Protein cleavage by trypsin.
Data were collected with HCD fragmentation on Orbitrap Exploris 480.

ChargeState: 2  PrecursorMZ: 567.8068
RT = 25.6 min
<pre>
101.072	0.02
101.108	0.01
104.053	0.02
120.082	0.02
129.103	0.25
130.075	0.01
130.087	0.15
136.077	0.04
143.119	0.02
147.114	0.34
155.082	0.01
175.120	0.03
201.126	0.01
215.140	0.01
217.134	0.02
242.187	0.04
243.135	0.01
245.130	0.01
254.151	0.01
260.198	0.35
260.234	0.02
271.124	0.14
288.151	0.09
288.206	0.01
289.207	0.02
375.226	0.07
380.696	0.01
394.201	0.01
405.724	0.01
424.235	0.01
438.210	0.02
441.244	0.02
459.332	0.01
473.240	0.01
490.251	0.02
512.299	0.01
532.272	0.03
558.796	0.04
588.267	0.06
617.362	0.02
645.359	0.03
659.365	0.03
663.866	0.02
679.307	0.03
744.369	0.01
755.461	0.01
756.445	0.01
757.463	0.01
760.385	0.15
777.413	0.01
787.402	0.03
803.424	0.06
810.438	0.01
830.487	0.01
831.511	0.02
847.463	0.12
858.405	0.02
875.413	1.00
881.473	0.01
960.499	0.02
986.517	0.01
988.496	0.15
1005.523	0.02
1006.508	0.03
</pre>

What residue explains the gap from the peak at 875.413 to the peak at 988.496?
The residue mass of leucine or isoleucine (L/I) is 113.084, which matches the gap of 113.083.

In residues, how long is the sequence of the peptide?
It has 9 residues.

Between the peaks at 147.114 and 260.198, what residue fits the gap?
The spacing comes out at 113.084. That corresponds to leucine or isoleucine (L/I), residue mass 113.084.

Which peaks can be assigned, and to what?
101.108 is immonium K | 104.053 is immonium M | 120.082 is immonium F | 129.103 is y_1-H2O | 130.087 is y_1-NH3 | 147.114 is y_1 | 217.134 is internal PF-CO | 242.187 is y_2-H2O | 245.130 is internal PF | 260.198 is y_2 | 271.124 is b_2-NH3 | 288.151 is b_2 | 375.226 is y_3 | 380.696 is b_6²⁺ | 424.235 is y_7²⁺ | 438.210 is b_7²⁺ | 473.240 is internal PFLD | 490.251 is y_4 | 532.272 is b_4 | 558.796 is precursor-H2O²⁺ | 588.267 is internal PFLDD | 617.362 is a_5 | 645.359 is b_5 | 760.385 is b_6 | 847.463 is y_7 | 875.413 is b_7 | 960.499 is a_8 | 988.496 is b_8

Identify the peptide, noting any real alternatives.
MRPFLDDLK
Certainty: confident, 99%